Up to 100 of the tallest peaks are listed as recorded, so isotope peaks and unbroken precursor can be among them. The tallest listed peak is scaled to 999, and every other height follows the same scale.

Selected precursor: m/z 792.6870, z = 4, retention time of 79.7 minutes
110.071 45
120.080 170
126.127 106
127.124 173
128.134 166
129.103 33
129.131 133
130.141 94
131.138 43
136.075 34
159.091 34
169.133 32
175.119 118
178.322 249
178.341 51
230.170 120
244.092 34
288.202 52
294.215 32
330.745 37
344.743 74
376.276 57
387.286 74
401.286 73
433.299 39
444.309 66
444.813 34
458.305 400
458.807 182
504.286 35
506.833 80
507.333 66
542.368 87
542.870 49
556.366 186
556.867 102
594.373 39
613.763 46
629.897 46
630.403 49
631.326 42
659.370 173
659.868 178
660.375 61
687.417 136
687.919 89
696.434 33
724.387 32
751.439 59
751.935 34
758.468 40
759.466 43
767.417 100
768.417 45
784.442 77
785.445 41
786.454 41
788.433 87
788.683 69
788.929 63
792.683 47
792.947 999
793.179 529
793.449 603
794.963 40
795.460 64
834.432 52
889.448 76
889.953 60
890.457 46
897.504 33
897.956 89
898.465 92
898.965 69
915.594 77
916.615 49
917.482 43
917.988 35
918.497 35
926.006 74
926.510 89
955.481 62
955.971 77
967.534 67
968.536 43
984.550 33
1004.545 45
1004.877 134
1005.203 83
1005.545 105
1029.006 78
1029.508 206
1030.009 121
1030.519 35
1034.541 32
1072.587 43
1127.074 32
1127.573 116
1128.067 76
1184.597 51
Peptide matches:
1. (tmt)-K(tmt)TLNPVFDQSFDFSVSLPEVQRR, 0.99
Precursor error: +0.3 ppm; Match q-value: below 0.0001; Taxon: Homo sapiens; Precursor neutral mass: 3166.719 Da; Stretches of unproven order: F11-D12, F13-V15, S16-L17, P18-R22
Marked peaks: [(458.305, "b4++"), (556.366, "b6++"), (458.807, "b4++ M+1"), (659.868, "y11++ M+1"), (127.124, "reporter"), (659.370, "y11++"), (120.080, "imm(F)"), (128.134, "reporter"), (687.417, "b8++"), (129.131, "reporter"), (230.170, "cleaved tag"), (175.119, "y1"), (1127.573, "b16-NH3++"), (126.127, "reporter"), (556.867, "b6++ M+1"), (767.417, "y6-NH3"), (130.141, "reporter"), (898.465, "y15++ M+1"), (897.956, "y15++"), (687.919, "b8++ M+1"), (926.510, "b12++ M+1"), (788.433, "precursor-NH3++++"), (506.833, "b5++"), (1029.006, "y17++"), (784.442, "y6"), (915.594, "b4"), (1128.067, "b16-NH3++ M+1"), (889.448, "y15-NH3++"), (344.743, "b2++"), (926.006, "b12++"), (401.286, "b3++"), (788.683, "precursor-NH3++++ M+1"), (898.965, "y15++ M+2"), (967.534, "y8-NH3"), (507.333, "b5++ M+1"), (795.460, "b10++ M+1"), (788.929, "precursor-NH3++++ M+2"), (955.481, "y16++"), (660.375, "y11++ M+2"), (889.953, "y15-NH3++ M+1"), (751.439, "b9++"), (630.403, "b7++ M+1"), (792.683, "precursor++++"), (629.897, "b7++"), (890.457, "y15-NH3++ M+2"), (768.417, "y6-NH3 M+1"), (917.482, "b12-NH3++"), (968.536, "y8-NH3 M+1"), (131.138, "reporter"), (785.445, "y6 M+1"), (786.454, "y6 M+2"), (794.963, "b10++"), (917.988, "b12-NH3++ M+1"), (918.497, "b12-NH3++ M+2"), (244.092, "int(DQ)"), (751.935, "b9++ M+1"), (984.550, "y8"), (294.215, "b1++"), (1127.074, "y19++"), (1034.541, "b14-NH3++")]

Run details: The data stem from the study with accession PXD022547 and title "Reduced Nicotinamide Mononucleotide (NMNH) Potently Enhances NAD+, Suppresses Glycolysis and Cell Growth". Origin (species): Homo sapiens. Experimental condition: material: cultured cells. The protease used was trypsin. Spectra from Orbitrap Fusion Lumos, fragmentation method HCD.